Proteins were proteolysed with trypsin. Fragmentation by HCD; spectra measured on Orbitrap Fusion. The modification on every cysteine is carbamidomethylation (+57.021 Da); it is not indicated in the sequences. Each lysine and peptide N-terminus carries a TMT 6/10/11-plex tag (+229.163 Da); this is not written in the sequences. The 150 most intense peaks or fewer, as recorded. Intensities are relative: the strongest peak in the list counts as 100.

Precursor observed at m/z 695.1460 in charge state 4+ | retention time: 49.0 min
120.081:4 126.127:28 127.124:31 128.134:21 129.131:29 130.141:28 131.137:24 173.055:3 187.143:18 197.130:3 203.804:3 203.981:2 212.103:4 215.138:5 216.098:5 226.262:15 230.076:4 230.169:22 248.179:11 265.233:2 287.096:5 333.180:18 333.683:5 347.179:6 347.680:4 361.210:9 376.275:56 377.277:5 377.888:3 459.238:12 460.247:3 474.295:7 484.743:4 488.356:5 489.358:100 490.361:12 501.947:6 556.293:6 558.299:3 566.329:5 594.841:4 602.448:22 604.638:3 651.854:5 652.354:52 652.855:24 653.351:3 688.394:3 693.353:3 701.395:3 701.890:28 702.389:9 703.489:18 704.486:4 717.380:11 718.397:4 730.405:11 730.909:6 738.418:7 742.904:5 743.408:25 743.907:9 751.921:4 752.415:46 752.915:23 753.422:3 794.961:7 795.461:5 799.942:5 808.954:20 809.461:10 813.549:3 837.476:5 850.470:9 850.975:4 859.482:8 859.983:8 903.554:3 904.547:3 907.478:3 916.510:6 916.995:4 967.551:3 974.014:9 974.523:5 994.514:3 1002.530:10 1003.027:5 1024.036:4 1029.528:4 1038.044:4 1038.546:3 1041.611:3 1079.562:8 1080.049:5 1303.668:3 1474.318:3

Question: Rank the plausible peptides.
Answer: MIQDGKGDVTITNDGATILK
Match confidence: firm

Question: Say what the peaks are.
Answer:
mz,ion
376.28,y1+
489.36,y2+
602.45,y3+
703.49,y4+
688.39,y11++
361.21,b1+
474.30,b2+
717.38,b4+
566.33,b6++
594.84,b7++
652.35,b8++
701.89,b9++
752.42,b10++
808.95,b11++
859.48,b12++
916.51,b13++
974.01,b14++
1002.53,b15++
1038.04,b16++
813.55,y6-H2O+
743.41,b10-H2O++
799.94,b11-H2O++
850.47,b12-H2O++
1029.53,b16-NH3++
1079.56,b17-H2O++
1080.05,b17-NH3++
173.06,int(DG)
187.14,int(TI-CO)
197.13,int(TI-H2O)
215.14,int(TI)
216.10,int(TN)
230.08,int(ND)
287.10,int(NDG)
230.17,tag ion
126.13,reporter ion
127.12,reporter ion
128.13,reporter ion
129.13,reporter ion
130.14,reporter ion
131.14,reporter ion
377.28,y1+ isotope
490.36,y2+ isotope
652.86,b8++ isotope
653.35,b8++ 2nd isotope
702.39,b9++ isotope
704.49,y4+ isotope
743.91,b10-H2O++ isotope
752.92,b10++ isotope
753.42,b10++ 2nd isotope
809.46,b11++ isotope
850.98,b12-H2O++ isotope
859.98,b12++ isotope
974.52,b14++ isotope
1003.03,b15++ isotope
1038.55,b16++ isotope

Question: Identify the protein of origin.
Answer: T-complex protein 1 subunit delta (CCT4, P50991), residues 60 to 79.

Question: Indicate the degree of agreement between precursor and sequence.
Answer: The calculated value is m/z 695.1476, and the resulting error is -2.3 ppm.

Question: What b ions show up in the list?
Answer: b1, b2, b4, b6, b7, b8, b9, b10, b11, b12, b13, b14, b15 and b16.